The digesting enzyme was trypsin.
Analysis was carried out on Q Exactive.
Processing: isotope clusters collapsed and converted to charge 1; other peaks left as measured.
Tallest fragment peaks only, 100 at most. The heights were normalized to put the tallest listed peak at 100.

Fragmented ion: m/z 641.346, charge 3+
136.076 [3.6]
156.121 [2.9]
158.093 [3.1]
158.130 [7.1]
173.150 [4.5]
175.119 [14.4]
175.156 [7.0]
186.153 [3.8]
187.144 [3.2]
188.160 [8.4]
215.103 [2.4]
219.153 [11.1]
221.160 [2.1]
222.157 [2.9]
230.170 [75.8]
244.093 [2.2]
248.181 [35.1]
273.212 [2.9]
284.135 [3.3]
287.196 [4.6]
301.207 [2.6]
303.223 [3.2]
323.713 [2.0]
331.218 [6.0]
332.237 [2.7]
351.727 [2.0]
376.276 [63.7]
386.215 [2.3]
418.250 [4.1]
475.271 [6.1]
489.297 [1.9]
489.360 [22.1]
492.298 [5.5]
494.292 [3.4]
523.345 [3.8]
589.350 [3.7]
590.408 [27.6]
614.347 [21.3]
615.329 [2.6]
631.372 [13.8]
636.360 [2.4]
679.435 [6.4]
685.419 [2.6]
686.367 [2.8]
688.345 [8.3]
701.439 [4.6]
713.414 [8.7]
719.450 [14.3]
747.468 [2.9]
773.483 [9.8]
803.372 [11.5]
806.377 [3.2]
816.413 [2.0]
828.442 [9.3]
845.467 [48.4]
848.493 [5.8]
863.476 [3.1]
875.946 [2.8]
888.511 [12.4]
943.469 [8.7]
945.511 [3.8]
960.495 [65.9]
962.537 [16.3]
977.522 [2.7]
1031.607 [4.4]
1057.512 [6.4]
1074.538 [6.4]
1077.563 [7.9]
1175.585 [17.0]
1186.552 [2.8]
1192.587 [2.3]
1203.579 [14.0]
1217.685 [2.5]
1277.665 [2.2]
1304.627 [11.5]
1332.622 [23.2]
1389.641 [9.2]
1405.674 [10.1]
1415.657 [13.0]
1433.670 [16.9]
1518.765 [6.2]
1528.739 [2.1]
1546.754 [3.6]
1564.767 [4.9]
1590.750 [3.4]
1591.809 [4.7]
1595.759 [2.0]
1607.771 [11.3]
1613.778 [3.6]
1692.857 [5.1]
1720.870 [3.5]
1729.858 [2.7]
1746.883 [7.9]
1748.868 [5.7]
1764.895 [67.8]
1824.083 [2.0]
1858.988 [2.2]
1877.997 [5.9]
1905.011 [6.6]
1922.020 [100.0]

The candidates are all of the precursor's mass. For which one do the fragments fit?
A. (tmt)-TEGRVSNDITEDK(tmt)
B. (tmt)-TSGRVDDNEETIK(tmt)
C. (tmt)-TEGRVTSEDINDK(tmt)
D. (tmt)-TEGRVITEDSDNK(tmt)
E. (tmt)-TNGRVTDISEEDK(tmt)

B, namely (tmt)-TSGRVDDNEETIK(tmt). How many b and y ions match? 4 for A, 20 for B, 4 for C, 4 for D and 4 for E.

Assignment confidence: confident
Annotated peaks: [(376.276, "y1 +K(tmt)"), (489.360, "y2 +I"), (590.408, "y3 +T"), (719.450, "y4 +E"), (848.493, "y5 +E"), (962.537, "y6 +N"), (1077.563, "y7 +D"), (1192.587, "y8 +D"), (1591.809, "y12"), (331.218, "b1 +(tmt)-T"), (418.250, "b2 +S"), (475.271, "b3 +G"), (631.372, "b4 +R"), (845.467, "b6 +VD"), (960.495, "b7 +D"), (1074.538, "b8 +N"), (1203.579, "b9 +E"), (1332.622, "b10 +E"), (1433.670, "b11 +T"), (1546.754, "b12 +I"), (287.196, "y3-NH3++"), (701.439, "y4-H2O"), (945.511, "y6-NH3"), (614.347, "b4-NH3"), (713.414, "b5-NH3"), (828.442, "b6-NH3"), (943.469, "b7-NH3"), (1057.512, "b8-NH3"), (1186.552, "b9-NH3"), (1415.657, "b11-H2O"), (1528.739, "b12-H2O"), (303.223, "a1"), (1175.585, "a9"), (1304.627, "a10"), (1405.674, "a11"), (1518.765, "a12"), (1922.020, "parent"), (215.103, "int. VD"), (244.093, "int. NE"), (230.170, "intact tag")]